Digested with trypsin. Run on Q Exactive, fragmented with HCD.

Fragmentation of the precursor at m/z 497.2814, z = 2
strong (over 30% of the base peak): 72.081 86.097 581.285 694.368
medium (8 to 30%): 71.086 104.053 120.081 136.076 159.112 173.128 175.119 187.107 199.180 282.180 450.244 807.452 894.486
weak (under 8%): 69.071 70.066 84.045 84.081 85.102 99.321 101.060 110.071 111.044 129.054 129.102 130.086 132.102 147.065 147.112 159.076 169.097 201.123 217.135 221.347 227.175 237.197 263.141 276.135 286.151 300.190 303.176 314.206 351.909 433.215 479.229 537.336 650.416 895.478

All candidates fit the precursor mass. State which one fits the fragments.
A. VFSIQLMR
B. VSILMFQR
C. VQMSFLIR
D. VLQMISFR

Select B (VSILMFQR).

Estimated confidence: 0.99
Assigned peaks: 72.081: Imm-V, 84.045: Imm-Q-NH3, 86.097: Imm-L/I, 104.053: Imm-M, 120.081: Imm-F, 159.112: a2+, 169.097: b2-H2O+, 173.128: int SI-CO, 175.119: y1+, 187.107: b2+, 199.180: int IL-CO, 201.123: int SI, 227.175: int IL, 276.135: int FQ, 282.180: b3-H2O+, 286.151: y2-NH3+, 300.190: b3+, 303.176: y2+, 314.206: int SIL, 433.215: y3-NH3+, 450.244: y3+, 581.285: y4+, 694.368: y5+, 807.452: y6+, 894.486: y7+